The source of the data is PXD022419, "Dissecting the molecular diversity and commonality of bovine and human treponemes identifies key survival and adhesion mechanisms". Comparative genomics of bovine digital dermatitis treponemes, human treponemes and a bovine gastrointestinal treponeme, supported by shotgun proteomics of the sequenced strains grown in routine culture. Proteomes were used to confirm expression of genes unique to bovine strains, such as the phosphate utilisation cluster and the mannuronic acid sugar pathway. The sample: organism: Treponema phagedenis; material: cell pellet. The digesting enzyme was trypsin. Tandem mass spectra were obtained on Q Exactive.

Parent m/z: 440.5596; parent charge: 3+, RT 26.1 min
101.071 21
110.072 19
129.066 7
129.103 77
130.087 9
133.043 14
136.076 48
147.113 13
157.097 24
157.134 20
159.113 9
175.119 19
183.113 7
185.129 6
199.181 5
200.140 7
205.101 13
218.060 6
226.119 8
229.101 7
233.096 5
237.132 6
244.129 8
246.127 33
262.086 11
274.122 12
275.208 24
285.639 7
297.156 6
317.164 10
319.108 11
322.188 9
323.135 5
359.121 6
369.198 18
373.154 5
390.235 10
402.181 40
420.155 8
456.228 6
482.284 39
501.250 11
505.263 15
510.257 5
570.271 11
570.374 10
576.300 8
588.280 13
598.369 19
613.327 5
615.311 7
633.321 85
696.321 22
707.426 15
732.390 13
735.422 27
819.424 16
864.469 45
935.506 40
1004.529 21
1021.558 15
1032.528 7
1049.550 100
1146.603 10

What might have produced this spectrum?
C(cam)LQVSVGADDKK - 99%

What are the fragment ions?
| m/z | ion |
|---|---|
| 633.321 | y6 |
| 129.103 | y1-H2O |
| 402.181 | b3 |
| 246.127 | a2 |
| 275.208 | y2 |
| 101.071 | immonium Q |
| 819.424 | y8 |
| 505.263 | y4 |
| 133.043 | a1 |
| 588.280 | b5 |
| 147.113 | y1 |
| 732.390 | y7 |
| 274.122 | b2 |
| 570.271 | b5-H2O |
| 501.250 | b4 |
| 390.235 | y3 |
| 317.164 | y6²⁺ |
| 130.087 | y1-NH3 |
| 576.300 | y5 |
| 244.129 | y4-H2O²⁺ |
| 615.311 | y6-H2O |
| 359.121 | int(GADD) |